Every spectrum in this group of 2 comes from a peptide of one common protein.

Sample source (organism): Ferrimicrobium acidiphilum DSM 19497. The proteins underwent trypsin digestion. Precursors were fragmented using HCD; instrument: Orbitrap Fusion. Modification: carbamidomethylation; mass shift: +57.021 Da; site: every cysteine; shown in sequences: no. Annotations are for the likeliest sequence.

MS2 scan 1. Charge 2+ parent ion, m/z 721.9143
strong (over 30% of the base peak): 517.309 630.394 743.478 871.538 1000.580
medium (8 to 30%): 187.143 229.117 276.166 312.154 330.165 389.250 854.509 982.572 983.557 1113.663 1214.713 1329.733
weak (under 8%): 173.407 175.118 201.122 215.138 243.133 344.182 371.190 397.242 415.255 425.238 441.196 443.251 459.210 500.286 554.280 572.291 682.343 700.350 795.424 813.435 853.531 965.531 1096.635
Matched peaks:
* 175.118 = y1
* 276.166 = y2
* 389.250 = y3
* 517.309 = y4
* 630.394 = y5
* 743.478 = y6
* 871.538 = y7
* 1000.580 = y8
* 1113.663 = y9
* 1214.713 = y10
* 1329.733 = y11
* 229.117 = b2
* 330.165 = b3
* 443.251 = b4
* 572.291 = b5
* 700.350 = b6
* 813.435 = b7
* 500.286 = y4-NH3
* 853.531 = y7-H2O
* 854.509 = y7-NH3
* 982.572 = y8-H2O
* 983.557 = y8-NH3
* 1096.635 = y9-NH3
* 312.154 = b3-H2O
* 425.238 = b4-H2O
* 554.280 = b5-H2O
* 682.343 = b6-H2O
* 795.424 = b7-H2O
* 201.122 = a2
* 415.255 = a4
* 187.143 = internal-TL-CO
* 215.138 = internal-TL
* 243.133 = internal-LE
* 344.182 = internal-TLE
* 371.190 = internal-LEQ
* 459.210 = internal-DTLE
Leading candidate: LDTLEQLIQLTR
Certainty: 0.99

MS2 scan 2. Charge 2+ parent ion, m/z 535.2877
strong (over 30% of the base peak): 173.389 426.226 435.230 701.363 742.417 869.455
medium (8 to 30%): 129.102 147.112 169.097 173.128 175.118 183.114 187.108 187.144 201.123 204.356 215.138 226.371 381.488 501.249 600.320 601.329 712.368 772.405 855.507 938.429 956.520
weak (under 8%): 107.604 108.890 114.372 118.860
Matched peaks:
* 175.118 = y1
* 501.249 = y3
* 600.320 = y4
* 701.363 = y5
* 772.405 = y6
* 869.455 = y7
* 435.230 = y7^2
* 201.123 = b2
* 426.226 = y7-H2O^2
* 183.114 = b2-H2O
* 173.128 = a2
* 169.097 = internal-PA
Leading candidate: LSPATVYYR
Certainty: 0.99

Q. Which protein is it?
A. Acetyltransferase Pat (FEAC_21050, A0A0D8FS62).

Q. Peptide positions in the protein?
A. LSPATVYYR (42-50), LDTLEQLIQLTR (464-475).

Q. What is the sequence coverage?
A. 2% coverage, from 21 of 849 residues.